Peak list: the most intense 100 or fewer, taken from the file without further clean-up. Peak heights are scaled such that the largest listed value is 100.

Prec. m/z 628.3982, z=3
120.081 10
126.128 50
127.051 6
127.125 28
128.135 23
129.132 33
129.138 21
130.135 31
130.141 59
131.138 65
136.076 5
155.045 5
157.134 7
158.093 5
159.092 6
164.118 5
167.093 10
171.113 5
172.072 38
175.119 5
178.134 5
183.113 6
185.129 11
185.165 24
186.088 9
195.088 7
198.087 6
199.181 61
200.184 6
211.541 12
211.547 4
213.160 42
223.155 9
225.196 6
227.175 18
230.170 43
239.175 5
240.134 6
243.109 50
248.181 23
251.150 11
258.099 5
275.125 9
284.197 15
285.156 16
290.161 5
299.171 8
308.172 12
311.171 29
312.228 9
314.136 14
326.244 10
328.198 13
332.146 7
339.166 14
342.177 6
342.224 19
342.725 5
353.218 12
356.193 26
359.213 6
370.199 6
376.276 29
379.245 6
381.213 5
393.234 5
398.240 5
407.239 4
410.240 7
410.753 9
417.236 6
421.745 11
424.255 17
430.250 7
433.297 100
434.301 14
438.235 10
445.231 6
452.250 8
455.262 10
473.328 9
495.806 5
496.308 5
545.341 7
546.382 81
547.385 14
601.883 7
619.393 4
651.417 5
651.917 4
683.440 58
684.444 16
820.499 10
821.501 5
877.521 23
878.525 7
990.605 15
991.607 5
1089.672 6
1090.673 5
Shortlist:
- LLGNAIVIVLGHHLGK[+229.1629] (high, 99%)
Calculated mass: 1882.1719 Da
Mass error: +0.4 ppm
Share of listed intensity explained: 68%
Cleavages seen: 13 of 15
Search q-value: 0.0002
Neutral mass: 1882.173 Da
Order taken from the database: A5-I6
Fragment ions: 126.128: reporter ion; 127.125: reporter ion; 128.135: reporter ion; 129.132: reporter ion; 129.138: reporter ion; 130.135: reporter ion; 130.141: reporter ion; 131.138: reporter ion; 199.181: a2; 200.184: a2 isotope; 227.175: b2; 230.170: intact tag; 243.109: GNA internal; 284.197: b3; 285.156: LGN internal; 299.171: NAI internal; 308.172: LGH internal; 312.228: VIV internal; 326.244: IVI internal; 332.146: GHH internal; 342.224: y4^2+; 342.725: y4^2+ isotope; 356.193: LGNA internal; 376.276: y1; 381.213: b4-NH3; 398.240: b4; 407.239: VLGH internal; 410.753: y5^2+; 433.297: y2; 434.301: y2 isotope; 445.231: LGHH internal; 452.250: b5-NH3; 495.806: y7^2+; 496.308: y7^2+ isotope; 545.341: y8^2+; 546.382: y3; 547.385: y3 isotope; 601.883: y9^2+; 651.417: y10^2+; 651.917: y10^2+ isotope; 683.440: y4; 684.444: y4 isotope; 820.499: y5; 821.501: y5 isotope; 877.521: y6; 878.525: y6 isotope; 990.605: y7; 991.607: y7 isotope; 1089.672: y8; 1090.673: y8 isotope

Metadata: Species sampled: Mus musculus. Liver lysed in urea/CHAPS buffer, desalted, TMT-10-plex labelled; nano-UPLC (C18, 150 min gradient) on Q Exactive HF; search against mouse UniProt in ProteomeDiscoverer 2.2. Sample conditions: material: liver. Digestion enzyme: trypsin. Instrument for these spectra: Q Exactive HF.